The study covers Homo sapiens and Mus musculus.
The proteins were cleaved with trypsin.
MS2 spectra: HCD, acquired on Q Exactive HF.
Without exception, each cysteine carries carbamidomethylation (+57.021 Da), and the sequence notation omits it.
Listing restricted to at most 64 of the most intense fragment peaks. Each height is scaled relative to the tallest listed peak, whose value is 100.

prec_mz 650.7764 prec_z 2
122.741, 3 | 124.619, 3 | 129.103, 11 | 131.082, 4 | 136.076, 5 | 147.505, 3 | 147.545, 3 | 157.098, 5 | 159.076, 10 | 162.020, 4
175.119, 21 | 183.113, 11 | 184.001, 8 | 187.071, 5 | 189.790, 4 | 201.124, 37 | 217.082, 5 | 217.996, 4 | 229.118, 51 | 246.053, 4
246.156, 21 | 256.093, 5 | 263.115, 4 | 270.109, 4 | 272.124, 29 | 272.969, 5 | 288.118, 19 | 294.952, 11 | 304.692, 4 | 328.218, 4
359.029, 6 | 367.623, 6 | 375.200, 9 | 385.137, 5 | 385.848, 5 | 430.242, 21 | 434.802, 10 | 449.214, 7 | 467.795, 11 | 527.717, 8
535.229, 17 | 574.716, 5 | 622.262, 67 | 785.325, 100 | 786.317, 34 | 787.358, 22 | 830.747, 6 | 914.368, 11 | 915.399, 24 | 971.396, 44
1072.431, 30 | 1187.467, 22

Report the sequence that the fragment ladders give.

The neutral mass of the precursor (m/z 650.7764, 2+) is 1299.538 Da.

Stepping through the y ions from the C-terminus, beginning from water plus a proton (19.018):
y1 175.119: +156.101 = R
y2 246.156: +71.037 = A
y3 375.200: +129.044 = E
y4 535.229: +160.029 = C(+57.02)
y5 622.262: +87.033 = S
y6 785.325: +163.063 = Y
y7 914.368: +129.043 = E
y8 971.396: +57.028 = G
y9 1072.431: +101.035 = T
y10 1187.467: +115.036 = D
From the final y ion to the full peptide (MH+): 113.08 = L/I

The peptide matched here is LDTGEYSCEAR; its mass is calculated as 1299.540 Da. The ladders do not distinguish L from I.

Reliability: 0.99
Identified fragments:
| m/z | ion |
|---|---|
| 131.08 | internal TG-CO |
| 136.08 | immonium Y |
| 159.08 | internal TG |
| 175.12 | y1+ |
| 187.07 | internal GE |
| 201.12 | a2+ |
| 217.08 | internal DT |
| 229.12 | b2+ |
| 246.16 | y2+ |
| 270.11 | internal TGE-H2O |
| 288.12 | internal TGE |
| 375.20 | y3+ |
| 527.72 | y9-H2O++ |
| 535.23 | y4+ |
| 622.26 | y5+ |
| 785.33 | y6+ |
| 914.37 | y7+ |
| 971.40 | y8+ |
| 1072.43 | y9+ |
| 1187.47 | y10+ |